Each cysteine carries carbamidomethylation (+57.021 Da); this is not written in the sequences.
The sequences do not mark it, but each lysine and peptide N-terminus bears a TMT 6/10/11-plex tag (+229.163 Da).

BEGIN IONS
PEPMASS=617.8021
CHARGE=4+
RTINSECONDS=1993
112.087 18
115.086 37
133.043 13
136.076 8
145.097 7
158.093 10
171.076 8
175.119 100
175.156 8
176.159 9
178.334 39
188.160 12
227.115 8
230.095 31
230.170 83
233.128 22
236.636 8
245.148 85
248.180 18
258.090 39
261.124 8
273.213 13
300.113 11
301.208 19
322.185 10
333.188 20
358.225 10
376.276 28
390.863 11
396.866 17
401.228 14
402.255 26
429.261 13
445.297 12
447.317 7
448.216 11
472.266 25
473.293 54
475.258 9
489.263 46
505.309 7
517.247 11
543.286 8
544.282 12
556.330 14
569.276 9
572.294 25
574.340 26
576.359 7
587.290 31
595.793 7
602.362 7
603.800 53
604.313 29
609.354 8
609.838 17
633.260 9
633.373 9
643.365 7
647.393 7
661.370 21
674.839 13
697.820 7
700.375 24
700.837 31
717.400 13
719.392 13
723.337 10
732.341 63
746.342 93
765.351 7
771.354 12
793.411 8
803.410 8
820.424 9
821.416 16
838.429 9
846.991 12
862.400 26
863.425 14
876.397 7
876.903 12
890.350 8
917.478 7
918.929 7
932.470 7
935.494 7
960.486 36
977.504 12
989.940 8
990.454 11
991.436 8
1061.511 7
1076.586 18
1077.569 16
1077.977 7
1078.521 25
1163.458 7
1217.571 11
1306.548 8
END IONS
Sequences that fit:
1. ATATSCRPCPCPYIDASRR (0.99)
Modified residues: only the fixed ones; Molecular formula: C98[13C]4H167N32[15N]O32S3; Calculated monoisotopic mass: 2467.1722 Da; Share of listed intensity explained: 52%; Observed mass: 2467.179 Da
Peak identities:
y1	175.119
y4^2+	245.148
y5	604.313
y6	717.400
y9^2+	569.276
y11^2+	697.820
y18^3+	723.337
b1	301.208
b2	402.255
b3	473.293
b4	574.340
b5	661.370
b7	977.504
b11^2+	746.342
b13^2+	876.397
b15^2+	990.454
y1-NH3	158.093
y3-NH3	401.228
y4-NH3	472.266
y4-NH3^2+	236.636
y5-NH3	587.290
y6-NH3	700.375
y16-NH3^2+	989.940
b4-H2O	556.330
b5-H2O	643.365
b7-NH3	960.486
b9-NH3	1217.571
a1	273.213
a3	445.297
a5	633.373
int(PC-CO)	230.095
int(PY-CO)	233.128
int(PC)	258.090
int(PY)	261.124
R-NH3 immonium	112.087
C(cam) immonium	133.043
Y immonium	136.076
intact tag	230.170
b13^2+ isotope	876.903

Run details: Sample species: Homo sapiens. Sample details: material: lower extremity artery. Proteolytic enzyme: trypsin. Acquisition details: instrument TripleTOF 5600, fragmentation HCD.